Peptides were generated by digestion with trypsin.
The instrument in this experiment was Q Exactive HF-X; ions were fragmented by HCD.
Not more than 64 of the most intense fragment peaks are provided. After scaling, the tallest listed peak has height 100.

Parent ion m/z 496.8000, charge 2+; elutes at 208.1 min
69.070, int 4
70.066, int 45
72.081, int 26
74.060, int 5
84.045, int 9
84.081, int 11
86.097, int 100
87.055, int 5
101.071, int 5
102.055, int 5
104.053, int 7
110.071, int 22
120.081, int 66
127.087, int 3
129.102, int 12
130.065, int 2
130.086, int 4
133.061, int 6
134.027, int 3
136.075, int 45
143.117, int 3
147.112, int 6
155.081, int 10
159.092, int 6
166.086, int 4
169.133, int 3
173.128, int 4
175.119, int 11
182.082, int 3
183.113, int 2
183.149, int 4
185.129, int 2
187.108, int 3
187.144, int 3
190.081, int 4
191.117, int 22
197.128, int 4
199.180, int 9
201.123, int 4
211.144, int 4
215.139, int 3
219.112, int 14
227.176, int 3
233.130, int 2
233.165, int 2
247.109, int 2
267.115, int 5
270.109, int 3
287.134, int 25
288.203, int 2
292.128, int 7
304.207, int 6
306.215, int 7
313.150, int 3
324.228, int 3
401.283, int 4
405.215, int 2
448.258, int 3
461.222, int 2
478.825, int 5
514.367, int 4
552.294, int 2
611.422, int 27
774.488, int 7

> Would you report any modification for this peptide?
Modifications to report: none.

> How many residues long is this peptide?
Number of residues: 8.

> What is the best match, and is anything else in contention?
- AFYPLLIR (prob. 99%)

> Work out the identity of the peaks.
86.097 is imm. L/I | 120.081 is imm. F | 70.066 is imm. P | 136.075 is imm. Y | 611.422 is y5 | 191.117 is a2 | 219.112 is b2 | 175.119 is y1 | 199.180 is int. LL-CO | 306.215 is y5²⁺ | 774.488 is y6 | 514.367 is y4 | 211.144 is int. PL | 401.283 is y3 | 183.149 is int. PL-CO | 227.176 is int. LL | 324.228 is int. PLL | 288.203 is y2 | 461.222 is b4-H2O

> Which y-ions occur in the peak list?
y1, y2, y3, y4, y5 and y6.